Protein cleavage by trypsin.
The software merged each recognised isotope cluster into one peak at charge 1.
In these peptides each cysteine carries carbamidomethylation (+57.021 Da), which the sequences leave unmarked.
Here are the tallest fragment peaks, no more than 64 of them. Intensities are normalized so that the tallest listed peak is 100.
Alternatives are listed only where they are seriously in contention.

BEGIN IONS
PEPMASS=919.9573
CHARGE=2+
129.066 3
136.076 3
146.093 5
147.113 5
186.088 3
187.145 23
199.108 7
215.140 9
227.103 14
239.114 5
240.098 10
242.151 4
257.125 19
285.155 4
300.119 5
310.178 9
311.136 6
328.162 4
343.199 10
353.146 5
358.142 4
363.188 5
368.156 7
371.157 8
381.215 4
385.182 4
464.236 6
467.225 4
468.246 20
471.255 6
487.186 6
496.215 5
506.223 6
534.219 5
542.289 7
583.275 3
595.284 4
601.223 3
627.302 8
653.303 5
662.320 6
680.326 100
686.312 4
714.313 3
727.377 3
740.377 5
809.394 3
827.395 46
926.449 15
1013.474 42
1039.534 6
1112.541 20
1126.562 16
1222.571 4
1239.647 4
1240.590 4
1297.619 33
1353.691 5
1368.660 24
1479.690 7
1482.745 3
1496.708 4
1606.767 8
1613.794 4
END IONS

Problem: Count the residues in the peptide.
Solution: 16 residues.

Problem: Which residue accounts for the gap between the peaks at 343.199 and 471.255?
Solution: With a residue mass of 128.059, glutamine (Q) matches the gap of 128.056.

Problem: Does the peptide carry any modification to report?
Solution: No, there is none to report.

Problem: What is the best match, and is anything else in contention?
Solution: TLQQAGQVWFPDSAYK - 99%

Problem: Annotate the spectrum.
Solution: {"129.066": "int AG", "136.076": "immonium Y", "147.113": "y1", "186.088": "int GQ", "187.145": "a2", "215.140": "b2", "242.151": "int LQ", "257.125": "int QQ", "285.155": "int GQV", "300.119": "int PDS", "310.178": "y2", "328.162": "int QQA", "343.199": "b3", "371.157": "int PDSA", "381.215": "y3", "385.182": "int QQAG", "468.246": "y4", "471.255": "b4", "534.219": "int PDSAY", "542.289": "b5", "583.275": "y5", "662.320": "y6-H2O", "680.326": "y6", "727.377": "b7", "809.394": "y7-H2O", "827.395": "y7", "1013.474": "y8", "1112.541": "y9", "1222.571": "y10-H2O", "1240.590": "y10", "1297.619": "y11", "1368.660": "y12", "1479.690": "y13-NH3", "1496.708": "y13", "1606.767": "y14-H2O"}

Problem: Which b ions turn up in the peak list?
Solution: b2, b3, b4, b5 and b7.